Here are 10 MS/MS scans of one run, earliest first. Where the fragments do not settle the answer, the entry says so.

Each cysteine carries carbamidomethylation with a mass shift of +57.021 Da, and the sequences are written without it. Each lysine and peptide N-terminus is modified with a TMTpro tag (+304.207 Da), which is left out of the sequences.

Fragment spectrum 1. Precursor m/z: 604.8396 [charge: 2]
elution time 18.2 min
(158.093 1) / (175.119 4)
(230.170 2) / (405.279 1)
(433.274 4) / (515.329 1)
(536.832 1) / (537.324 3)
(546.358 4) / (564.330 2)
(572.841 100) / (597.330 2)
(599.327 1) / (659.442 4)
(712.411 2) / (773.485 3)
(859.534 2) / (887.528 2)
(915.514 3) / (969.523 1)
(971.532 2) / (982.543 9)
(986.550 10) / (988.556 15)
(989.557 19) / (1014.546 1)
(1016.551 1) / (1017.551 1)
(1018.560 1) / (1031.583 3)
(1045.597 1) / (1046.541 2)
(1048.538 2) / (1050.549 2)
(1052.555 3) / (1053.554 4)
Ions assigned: 175.12 is y1 +R, 433.27 is b1 +Q, 546.36 is b2 +L, 659.44 is b3 +L, 773.49 is b4 +N, 887.53 is b5 +N, 158.09 is y1-17, 599.33 is y5-64, 712.41 is y6-64, 1016.55 is b6-18, 405.28 is a1, 859.53 is a5, 572.84 is precursor-64^2, 1017.55 is b6-18+i, 1018.56 is b6-18+2i
Peptide candidates:
  QLLNNM(+15.99)R (90%)
Order not shown by the fragments: none

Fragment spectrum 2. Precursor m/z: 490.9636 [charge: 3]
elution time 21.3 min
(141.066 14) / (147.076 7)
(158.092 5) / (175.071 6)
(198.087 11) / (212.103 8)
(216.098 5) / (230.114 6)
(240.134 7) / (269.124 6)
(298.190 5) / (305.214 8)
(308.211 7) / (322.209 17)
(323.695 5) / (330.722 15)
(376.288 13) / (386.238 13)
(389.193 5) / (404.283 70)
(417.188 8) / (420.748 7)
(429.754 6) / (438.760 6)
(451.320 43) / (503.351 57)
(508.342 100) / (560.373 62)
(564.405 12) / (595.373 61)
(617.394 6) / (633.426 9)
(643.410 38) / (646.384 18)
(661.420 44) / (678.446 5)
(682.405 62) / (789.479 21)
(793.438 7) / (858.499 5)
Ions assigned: 451.32 is y1 +K, 508.34 is y2 +G, 595.37 is y3 +S, 298.19 is y3^2, 682.41 is y4 +S, 404.28 is b1 +V, 503.35 is b2 +V, 560.37 is b3 +G, 661.42 is b4 +T, 789.48 is b5 +Q, 793.44 is y5-17, 643.41 is b4-18, 858.50 is b6-18, 376.29 is a1, 633.43 is a4, 147.08 is internal SS-28, 175.07 is internal SS, 198.09 is internal QS-18, 212.10 is internal TQ-18, 216.10 is internal QS, 230.11 is internal TQ, 305.21 is cleaved tag
Peptide candidates:
  VVGTQSSGK (99%)
Order not shown by the fragments: none

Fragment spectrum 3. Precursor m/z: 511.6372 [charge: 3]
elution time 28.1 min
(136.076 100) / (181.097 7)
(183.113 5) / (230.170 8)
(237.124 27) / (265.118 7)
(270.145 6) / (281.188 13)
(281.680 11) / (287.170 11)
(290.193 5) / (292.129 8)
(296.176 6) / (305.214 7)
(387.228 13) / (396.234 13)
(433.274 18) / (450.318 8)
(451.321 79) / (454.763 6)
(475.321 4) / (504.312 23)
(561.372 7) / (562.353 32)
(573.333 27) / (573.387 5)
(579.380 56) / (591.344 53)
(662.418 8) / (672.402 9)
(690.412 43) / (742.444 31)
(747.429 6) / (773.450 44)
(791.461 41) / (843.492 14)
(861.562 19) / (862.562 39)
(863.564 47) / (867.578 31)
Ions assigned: 451.32 is y1 +K, 579.38 is y2 +Q, 290.19 is y2^2, 742.44 is y3 +Y, 843.49 is y4 +T, 433.27 is b1 +Q, 504.31 is b2 +A, 591.34 is b3 +S, 690.41 is b4 +V, 791.46 is b5 +T, 561.37 is y2-18, 562.35 is y2-17, 281.68 is y2-17^2, 573.33 is b3-18, 672.40 is b4-18, 773.45 is b5-18, 662.42 is a4, 237.12 is internal TY-28, 265.12 is internal TY, 292.13 is internal YQ, 136.08 is imm(Y), 305.21 is cleaved tag
Peptide candidates:
  QASVTYQK (99%)
Order not shown by the fragments: none

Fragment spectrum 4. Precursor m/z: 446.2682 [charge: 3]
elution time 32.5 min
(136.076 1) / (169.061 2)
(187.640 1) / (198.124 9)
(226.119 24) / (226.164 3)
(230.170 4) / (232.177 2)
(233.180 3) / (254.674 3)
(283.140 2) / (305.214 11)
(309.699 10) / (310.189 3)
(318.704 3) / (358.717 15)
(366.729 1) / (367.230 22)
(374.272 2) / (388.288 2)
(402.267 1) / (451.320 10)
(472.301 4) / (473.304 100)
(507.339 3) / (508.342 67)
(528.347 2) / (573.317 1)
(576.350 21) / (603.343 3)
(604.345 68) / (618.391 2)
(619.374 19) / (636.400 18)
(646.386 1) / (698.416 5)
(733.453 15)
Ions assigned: 451.32 is y1 +K, 226.16 is y1^2, 508.34 is y2 +G, 254.67 is y2^2, 636.40 is y3 +Q, 318.70 is y3^2, 733.45 is y4 +P, 367.23 is y4^2, 402.27 is b1 +P, 473.30 is b2 +A, 604.35 is b3 +M, 618.39 is y3-18, 619.37 is y3-17, 310.19 is y3-17^2, 358.72 is y4-17^2, 374.27 is a1, 576.35 is a3, 198.12 is internal PQ-28, 226.12 is internal PQ, 283.14 is internal PQG, 305.21 is cleaved tag
Peptide candidates:
  PAMPQGK (99%)
Order not shown by the fragments: none

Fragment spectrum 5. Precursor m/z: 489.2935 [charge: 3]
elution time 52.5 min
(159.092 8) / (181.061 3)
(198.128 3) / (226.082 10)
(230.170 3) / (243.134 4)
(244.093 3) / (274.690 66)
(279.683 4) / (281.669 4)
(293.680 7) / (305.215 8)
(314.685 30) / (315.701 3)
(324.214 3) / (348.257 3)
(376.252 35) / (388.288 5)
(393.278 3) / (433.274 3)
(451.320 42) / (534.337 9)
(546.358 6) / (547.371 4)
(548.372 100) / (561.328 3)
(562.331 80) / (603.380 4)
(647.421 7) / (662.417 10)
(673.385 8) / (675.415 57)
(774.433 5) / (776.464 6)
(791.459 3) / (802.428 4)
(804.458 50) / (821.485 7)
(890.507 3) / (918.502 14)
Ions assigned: 451.32 is y1 +K, 548.37 is y2 +P, 274.69 is y2^2, 662.42 is y3 +N, 791.46 is y4 +E, 376.25 is b1 +A, 562.33 is b2 +W, 675.42 is b3 +L, 804.46 is b4 +E, 918.50 is b5 +N, 774.43 is y4-17, 348.26 is a1, 534.34 is a2, 647.42 is a3, 776.46 is a4, 890.51 is a5, 226.08 is internal EN-18, 243.13 is internal LE, 244.09 is internal EN, 159.09 is imm(W), 305.22 is cleaved tag
Peptide candidates:
  AWLENPK (99%)
Order not shown by the fragments: none

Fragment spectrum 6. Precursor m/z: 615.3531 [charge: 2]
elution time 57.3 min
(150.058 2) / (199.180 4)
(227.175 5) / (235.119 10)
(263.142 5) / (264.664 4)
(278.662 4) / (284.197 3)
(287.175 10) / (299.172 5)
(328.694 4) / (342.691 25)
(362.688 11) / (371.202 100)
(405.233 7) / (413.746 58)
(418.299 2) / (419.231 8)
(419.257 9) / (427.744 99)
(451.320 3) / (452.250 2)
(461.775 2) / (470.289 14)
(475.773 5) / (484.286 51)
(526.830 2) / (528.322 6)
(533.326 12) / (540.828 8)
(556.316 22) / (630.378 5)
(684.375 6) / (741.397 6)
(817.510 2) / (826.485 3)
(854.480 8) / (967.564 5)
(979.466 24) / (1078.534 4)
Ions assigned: 150.06 is y1 +M, 263.14 is y2 +L, 419.26 is b1 +N, 556.32 is b2 +H, 684.38 is b3 +Q, 741.40 is b4 +G, 371.20 is b4^2, 854.48 is b5 +L, 427.74 is b5^2, 967.56 is b6 +L, 484.29 is b6^2, 540.83 is b7^2 +L, 362.69 is b4-17^2, 419.23 is b5-17^2, 475.77 is b6-17^2, 528.32 is a2, 826.49 is a5, 199.18 is internal LL-28, 227.18 is internal LL, 284.20 is internal GLL, 299.17 is internal QGL
Peptide candidates:
  NHQGLLLM (99%)
Order not shown by the fragments: none

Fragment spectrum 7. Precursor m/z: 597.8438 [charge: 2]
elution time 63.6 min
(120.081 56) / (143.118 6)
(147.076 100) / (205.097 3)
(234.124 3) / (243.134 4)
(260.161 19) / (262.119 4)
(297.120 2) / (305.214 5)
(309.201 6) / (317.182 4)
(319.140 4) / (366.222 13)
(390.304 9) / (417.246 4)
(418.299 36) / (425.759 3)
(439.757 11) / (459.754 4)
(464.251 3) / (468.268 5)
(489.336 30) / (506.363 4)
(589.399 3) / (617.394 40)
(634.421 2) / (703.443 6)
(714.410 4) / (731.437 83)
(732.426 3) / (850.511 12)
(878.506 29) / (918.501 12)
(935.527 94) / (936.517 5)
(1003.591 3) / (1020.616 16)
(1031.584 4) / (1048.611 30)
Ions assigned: 147.08 is y1 +Q, 260.16 is y2 +L, 317.18 is y3 +G, 464.25 is y4 +F, 418.30 is b1 +I, 489.34 is b2 +A, 617.39 is b3 +Q, 731.44 is b4 +N, 878.51 is b5 +F, 935.53 is b6 +G, 1048.61 is b7 +L, 243.13 is y2-17, 714.41 is b4-17, 918.50 is b6-17, 1031.58 is b7-17, 390.30 is a1, 589.40 is a3, 703.44 is a4, 850.51 is a5, 1020.62 is a7, 205.10 is internal FG, 234.12 is internal NF-28, 262.12 is internal NF, 319.14 is internal NFG, 120.08 is imm(F), 305.21 is cleaved tag
Peptide candidates:
  IAQNFGLQ (99%)
Order not shown by the fragments: none

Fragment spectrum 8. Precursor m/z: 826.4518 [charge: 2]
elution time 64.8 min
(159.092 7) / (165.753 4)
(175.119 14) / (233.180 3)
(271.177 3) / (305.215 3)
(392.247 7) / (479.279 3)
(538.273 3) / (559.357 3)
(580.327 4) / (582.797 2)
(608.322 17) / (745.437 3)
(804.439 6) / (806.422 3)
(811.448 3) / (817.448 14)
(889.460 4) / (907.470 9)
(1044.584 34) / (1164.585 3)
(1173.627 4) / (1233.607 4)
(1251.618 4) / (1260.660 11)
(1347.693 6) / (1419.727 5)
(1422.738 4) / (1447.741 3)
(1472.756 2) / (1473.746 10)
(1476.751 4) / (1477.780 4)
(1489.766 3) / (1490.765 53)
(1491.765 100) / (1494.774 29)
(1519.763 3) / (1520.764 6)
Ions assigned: 175.12 is y1 +R, 559.36 is y5, 745.44 is y6 +W, 1044.58 is y9 +PTT, 1173.63 is y10 +E, 1260.66 is y11 +S, 392.25 is b1 +S, 479.28 is b2 +S, 608.32 is b3 +E, 806.42 is b5 +PT, 907.47 is b6 +T, 1164.59 is b8 +WA, 1251.62 is b9 +S, 1477.78 is b11 +II, 271.18 is y2-17, 889.46 is b6-18, 1233.61 is b9-18, 580.33 is a3, 817.45 is precursor-18^2, 159.09 is imm(W), 305.22 is cleaved tag
Peptide candidates:
  SSEPTTWASIIR (99%)
Order not shown by the fragments: P4-T5

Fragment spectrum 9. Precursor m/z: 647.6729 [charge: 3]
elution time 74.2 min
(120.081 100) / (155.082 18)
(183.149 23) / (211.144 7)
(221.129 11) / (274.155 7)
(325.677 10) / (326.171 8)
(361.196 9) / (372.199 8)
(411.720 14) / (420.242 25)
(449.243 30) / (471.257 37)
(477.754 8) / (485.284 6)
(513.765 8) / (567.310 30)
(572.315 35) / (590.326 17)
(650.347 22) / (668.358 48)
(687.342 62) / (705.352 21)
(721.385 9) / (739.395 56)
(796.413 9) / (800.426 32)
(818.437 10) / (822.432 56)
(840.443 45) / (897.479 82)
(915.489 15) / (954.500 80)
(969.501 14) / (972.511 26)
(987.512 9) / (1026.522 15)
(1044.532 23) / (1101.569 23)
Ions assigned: none made
Peptide candidates: unassigned

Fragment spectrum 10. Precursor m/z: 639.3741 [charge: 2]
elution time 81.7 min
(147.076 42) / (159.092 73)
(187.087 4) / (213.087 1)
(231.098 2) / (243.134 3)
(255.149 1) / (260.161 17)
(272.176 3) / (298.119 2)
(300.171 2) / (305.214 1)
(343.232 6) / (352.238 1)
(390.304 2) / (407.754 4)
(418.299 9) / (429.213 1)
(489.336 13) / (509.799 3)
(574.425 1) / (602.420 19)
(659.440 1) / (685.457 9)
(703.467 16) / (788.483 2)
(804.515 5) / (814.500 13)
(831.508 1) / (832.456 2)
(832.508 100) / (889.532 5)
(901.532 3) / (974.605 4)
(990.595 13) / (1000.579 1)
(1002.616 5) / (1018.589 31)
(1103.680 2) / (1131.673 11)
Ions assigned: 147.08 is y1 +Q, 260.16 is y2 +L, 418.30 is b1 +L, 489.34 is b2 +A, 602.42 is b3 +L, 703.47 is b4 +T, 832.51 is b5 +E, 1018.59 is b6 +W, 1131.67 is b7 +L, 243.13 is y2-17, 429.21 is y3-17, 685.46 is b4-18, 814.50 is b5-18, 1000.58 is b6-18, 390.30 is a1, 574.43 is a3, 804.52 is a5, 990.60 is a6, 1103.68 is a7, 213.09 is internal TE-18, 231.10 is internal TE, 272.18 is internal WL-28, 300.17 is internal WL, 159.09 is imm(W), 305.21 is cleaved tag
Peptide candidates:
  LALTEWLQ (99%)
Order not shown by the fragments: none

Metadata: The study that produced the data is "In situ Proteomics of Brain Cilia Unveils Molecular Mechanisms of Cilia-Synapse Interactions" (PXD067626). Species: Mus musculus. The sample was digested using trypsin. These are HCD spectra.